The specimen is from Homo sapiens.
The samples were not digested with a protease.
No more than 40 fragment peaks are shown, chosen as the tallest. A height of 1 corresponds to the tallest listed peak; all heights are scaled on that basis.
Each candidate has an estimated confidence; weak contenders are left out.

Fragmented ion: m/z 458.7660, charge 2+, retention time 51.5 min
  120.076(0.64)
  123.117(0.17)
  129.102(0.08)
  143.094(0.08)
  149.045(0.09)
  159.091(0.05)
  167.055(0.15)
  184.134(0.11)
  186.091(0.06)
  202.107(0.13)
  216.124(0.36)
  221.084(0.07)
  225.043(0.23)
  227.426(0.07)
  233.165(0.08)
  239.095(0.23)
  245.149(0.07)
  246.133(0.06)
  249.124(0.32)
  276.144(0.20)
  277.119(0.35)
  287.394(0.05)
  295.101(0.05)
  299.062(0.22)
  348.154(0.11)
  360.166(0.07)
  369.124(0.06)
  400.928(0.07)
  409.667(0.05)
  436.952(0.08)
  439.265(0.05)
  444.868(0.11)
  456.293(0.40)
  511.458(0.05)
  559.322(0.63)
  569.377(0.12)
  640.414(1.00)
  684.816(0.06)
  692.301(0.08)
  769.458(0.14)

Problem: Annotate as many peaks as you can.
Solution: 456.29 -> y4; 569.38 -> y5; 640.41 -> y6; 769.46 -> y7; 277.12 -> b2; 348.15 -> b3; 439.27 -> y4-NH3; 249.12 -> a2

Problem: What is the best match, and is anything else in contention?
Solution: FEAIPRAL
Assignment confidence: 99%

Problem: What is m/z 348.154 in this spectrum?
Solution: The signal at m/z 348.154 is annotated b3: the first 3 residues (FEA), charge 1+.

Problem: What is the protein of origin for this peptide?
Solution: T-complex protein 1 subunit theta (CCT8, P50990), residues 445 to 452.

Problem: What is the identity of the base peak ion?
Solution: m/z 640.414: y6, the last 6 residues (AIPRAL), charge 1+.

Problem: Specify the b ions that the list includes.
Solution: b2 and b3.